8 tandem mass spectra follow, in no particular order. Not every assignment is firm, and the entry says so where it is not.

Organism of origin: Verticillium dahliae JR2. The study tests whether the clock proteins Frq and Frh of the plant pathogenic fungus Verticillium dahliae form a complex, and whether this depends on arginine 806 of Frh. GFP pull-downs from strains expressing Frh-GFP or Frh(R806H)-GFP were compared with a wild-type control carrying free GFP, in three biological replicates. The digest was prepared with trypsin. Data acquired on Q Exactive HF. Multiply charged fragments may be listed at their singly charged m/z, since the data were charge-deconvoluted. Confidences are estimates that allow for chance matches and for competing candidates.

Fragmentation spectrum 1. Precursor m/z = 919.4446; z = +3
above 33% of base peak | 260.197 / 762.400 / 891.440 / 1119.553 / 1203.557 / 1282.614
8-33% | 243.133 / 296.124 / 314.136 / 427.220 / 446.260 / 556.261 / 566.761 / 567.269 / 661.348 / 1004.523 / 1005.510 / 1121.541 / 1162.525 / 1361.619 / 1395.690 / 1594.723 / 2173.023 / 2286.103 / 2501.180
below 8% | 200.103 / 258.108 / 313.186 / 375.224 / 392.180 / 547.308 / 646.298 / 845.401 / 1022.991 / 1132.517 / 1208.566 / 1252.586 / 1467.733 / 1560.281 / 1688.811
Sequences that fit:
* ASPSELEQNIAQALYDLETNTADLK with a sodium ion in place of a proton (+21.982 Da) (unlocalised) (confidence 0.90)
Taxon: Verticillium dahliae
Annotation: 260.197 [y2], 375.224 [y3], 446.260 [y4], 547.308 [y5], 661.348 [y6], 762.400 [y7], 891.440 [y8], 1004.523 [y9], 1119.553 [y10], 1282.614 [y11], 1395.690 [y12], 2501.180 [y22], 1162.525 [b11], 1361.619 [b13], 200.103 [internal AQ], 243.133 [internal LE], 258.108 [internal EQ], 313.186 [internal IAQ], 392.180 [internal LYD]

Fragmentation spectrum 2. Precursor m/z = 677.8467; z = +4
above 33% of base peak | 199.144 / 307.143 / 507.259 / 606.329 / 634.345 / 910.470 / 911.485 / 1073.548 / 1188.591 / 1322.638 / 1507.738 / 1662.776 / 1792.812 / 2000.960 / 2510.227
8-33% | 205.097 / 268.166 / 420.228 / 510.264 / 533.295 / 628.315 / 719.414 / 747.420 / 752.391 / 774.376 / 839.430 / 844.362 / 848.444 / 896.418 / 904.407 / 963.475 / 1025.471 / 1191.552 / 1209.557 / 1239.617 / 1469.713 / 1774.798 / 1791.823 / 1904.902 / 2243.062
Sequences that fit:
* VVPAVNQIENHPSLPQDEIVSLC(cam)K with a sodium ion in place of a proton (+21.982 Da); the site is not settled (confidence 0.40)
Annotation: 307.143 [y2], 420.228 [y3], 507.259 [y4], 606.329 [y5], 719.414 [y6], 848.444 [y7], 963.475 [y8], 1188.591 [y10], 2000.960 [y17], 2243.062 [y19], 2510.227 [y22], 628.315 [y22++++], 199.144 [b2], 1073.548 [y9-H2O], 752.391 [b14-NH3++], 268.166 [internal VPA], 510.264 [internal PAVNQ]

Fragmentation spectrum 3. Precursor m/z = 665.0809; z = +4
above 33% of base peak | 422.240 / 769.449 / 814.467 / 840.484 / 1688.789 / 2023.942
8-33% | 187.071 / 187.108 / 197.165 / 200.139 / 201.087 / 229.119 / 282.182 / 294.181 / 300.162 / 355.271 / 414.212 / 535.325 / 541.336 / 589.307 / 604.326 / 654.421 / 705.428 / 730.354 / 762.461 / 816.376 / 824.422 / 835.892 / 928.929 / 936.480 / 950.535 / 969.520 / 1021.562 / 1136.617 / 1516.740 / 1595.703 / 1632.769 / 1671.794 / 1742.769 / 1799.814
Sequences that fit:
* KILGELDAEGN(deam)GEGHDASTGGLIGAFK (confidence 0.90)
Share of listed intensity explained: 64%
Backbone bonds with an ion: 16 of 26
Annotation: 294.181 [y2], 422.240 [y4], 535.325 [y5], 705.428 [y7], 762.461 [y8], 950.535 [y10], 1021.562 [y11], 730.354 [y15++], 1516.740 [y16], 816.376 [y17++], 1688.789 [y18], 355.271 [b3], 541.336 [b5], 654.421 [b6], 769.449 [b7], 840.484 [b8], 969.520 [b9], 835.892 [y18-H2O++], 1799.814 [y19-H2O], 187.071 [internal GE], 201.087 [internal AE], 229.119 [internal LD]

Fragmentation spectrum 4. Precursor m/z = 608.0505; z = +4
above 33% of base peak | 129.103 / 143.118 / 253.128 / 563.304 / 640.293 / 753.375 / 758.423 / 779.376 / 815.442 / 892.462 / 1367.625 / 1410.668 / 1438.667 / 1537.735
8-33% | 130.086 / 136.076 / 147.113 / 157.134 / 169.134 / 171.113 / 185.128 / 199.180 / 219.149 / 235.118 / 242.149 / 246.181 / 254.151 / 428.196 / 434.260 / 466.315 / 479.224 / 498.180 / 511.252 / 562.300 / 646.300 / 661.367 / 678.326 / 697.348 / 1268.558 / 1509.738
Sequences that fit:
* GLVQLQQEKDNFVITDESTVK, carrying a calcium ion in place of two protons (+37.947 Da) at an undetermined site (confidence 0.90)
Annotation: 147.113 [y1], 246.181 [y2], 434.260 [y4], 563.304 [y5], 678.326 [y6], 779.376 [y7], 892.462 [y8], 640.293 [y16+++], 171.113 [b2], 646.300 [b11++], 1438.667 [b12], 1537.735 [b13], 129.103 [y1-H2O], 130.086 [y1-NH3], 143.118 [a2], 1410.668 [a12], 1509.738 [a13], 242.149 [internal QL]

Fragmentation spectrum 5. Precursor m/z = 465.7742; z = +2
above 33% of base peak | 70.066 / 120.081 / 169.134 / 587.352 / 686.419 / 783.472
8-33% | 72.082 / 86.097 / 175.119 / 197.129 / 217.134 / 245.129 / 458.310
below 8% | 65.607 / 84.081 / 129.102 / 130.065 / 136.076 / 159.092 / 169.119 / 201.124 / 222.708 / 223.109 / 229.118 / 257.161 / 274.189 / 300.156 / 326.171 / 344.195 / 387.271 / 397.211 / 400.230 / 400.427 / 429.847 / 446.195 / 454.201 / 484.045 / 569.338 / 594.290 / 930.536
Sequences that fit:
* FPVEAIVR (confidence 0.99)
Share of listed intensity explained: 95%
Backbone bonds with an ion: 7 of 7
Taxon: Verticillium dahliae
Annotation: 175.119 [y1], 274.189 [y2], 387.271 [y3], 458.310 [y4], 587.352 [y5], 686.419 [y6], 783.472 [y7], 245.129 [b2], 344.195 [b3], 257.161 [y2-NH3], 569.338 [y5-H2O], 217.134 [a2], 930.536 [precursor], 169.134 [internal PV-CO], 197.129 [internal PV], 201.124 [internal VE-CO], 229.118 [internal VE], 300.156 [internal VEA], 326.171 [internal PVE], 397.211 [internal PVEA], 70.066 [immonium P], 72.082 [immonium V], 86.097 [immonium L/I], 120.081 [immonium F]

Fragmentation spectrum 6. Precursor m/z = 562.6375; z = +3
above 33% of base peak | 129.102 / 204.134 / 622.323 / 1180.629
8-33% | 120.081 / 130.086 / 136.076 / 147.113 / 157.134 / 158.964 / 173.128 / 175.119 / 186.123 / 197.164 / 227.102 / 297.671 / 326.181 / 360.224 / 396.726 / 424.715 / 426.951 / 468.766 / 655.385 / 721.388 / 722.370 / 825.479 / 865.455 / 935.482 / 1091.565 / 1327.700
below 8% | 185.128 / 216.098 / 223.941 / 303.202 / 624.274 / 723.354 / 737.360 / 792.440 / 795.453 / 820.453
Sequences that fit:
* KITGGHGVDVVFDGVGK with an M+1 precursor (confidence 0.99)
Share of listed intensity explained: 61%
Backbone bonds with an ion: 11 of 16
Taxon: Verticillium dahliae
Annotation: 147.113 [y1], 204.134 [y2], 303.202 [y3], 360.224 [y4], 622.323 [y6], 721.388 [y7], 820.453 [y8], 935.482 [y9], 1091.565 [y11], 722.370 [y15++], 297.671 [b6++], 326.181 [b7++], 865.455 [b9], 129.102 [y1-H2O], 130.086 [y1-NH3], 186.123 [y2-H2O], 424.715 [b9-NH3++], 216.098 [internal TGG], 120.081 [immonium F]

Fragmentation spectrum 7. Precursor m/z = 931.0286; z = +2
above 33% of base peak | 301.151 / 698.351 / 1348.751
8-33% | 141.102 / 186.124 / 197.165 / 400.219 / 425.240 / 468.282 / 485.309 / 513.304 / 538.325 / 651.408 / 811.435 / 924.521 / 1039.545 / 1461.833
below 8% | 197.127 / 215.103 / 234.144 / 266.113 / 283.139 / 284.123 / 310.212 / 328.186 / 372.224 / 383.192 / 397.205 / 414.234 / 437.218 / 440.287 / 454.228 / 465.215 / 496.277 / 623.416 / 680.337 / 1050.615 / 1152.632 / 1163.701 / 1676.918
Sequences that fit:
* (cam)-KDVIPVIDLLPFGYSK (confidence 0.85)
Share of listed intensity explained: 87%
Backbone bonds with an ion: 12 of 15
Taxon: Verticillium dahliae
Annotation: 234.144 [y2], 397.205 [y3], 454.228 [y4], 698.351 [y6], 811.435 [y7], 924.521 [y8], 1039.545 [y9], 1152.632 [y10], 1348.751 [y12], 1461.833 [y13], 186.124 [b1], 301.151 [b2], 400.219 [b3], 513.304 [b4], 1050.615 [b9], 1163.701 [b10], 680.337 [y6-H2O], 283.139 [b2-H2O], 284.123 [b2-NH3], 383.192 [b3-NH3], 496.277 [b4-NH3], 372.224 [a3], 485.309 [a4], 197.127 [internal PV], 215.103 [internal DV], 310.212 [internal VIP], 328.186 [internal DVI], 425.240 [internal DVIP], 465.215 [internal PFGY], 538.325 [internal PVIDL], 651.408 [internal PVIDLL]

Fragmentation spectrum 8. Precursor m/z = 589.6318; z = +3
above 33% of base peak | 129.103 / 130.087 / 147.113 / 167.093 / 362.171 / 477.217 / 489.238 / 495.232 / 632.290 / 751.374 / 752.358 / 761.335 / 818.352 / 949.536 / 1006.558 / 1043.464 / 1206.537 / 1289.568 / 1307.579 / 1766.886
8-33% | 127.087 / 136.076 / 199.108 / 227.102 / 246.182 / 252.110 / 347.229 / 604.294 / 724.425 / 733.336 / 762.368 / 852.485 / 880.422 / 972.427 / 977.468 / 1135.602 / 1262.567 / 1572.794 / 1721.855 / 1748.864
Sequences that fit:
* (cam)-HGATAHEGPGAYTITVK (confidence 0.65)
* H(cam)GATAHEGPGAYTITVK (confidence 0.05)
These differ only in where the modification sits.
Annotation (first sequence): 147.113 [y1], 246.182 [y2], 347.229 [y3], 724.425 [y6], 852.485 [y8], 949.536 [y9], 1006.558 [y10], 1135.602 [y11], 1572.794 [y16], 252.110 [b2], 495.232 [b5], 632.290 [b6], 761.335 [b7], 818.352 [b8], 972.427 [b10], 1043.464 [b11], 1206.537 [b12], 1307.579 [b13], 129.103 [y1-H2O], 130.087 [y1-NH3], 477.217 [b5-H2O], 1289.568 [b13-H2O], 752.358 [b15-H2O++], 167.093 [a1], 604.294 [a6], 733.336 [a7], 1766.886 [precursor], 136.076 [immonium Y]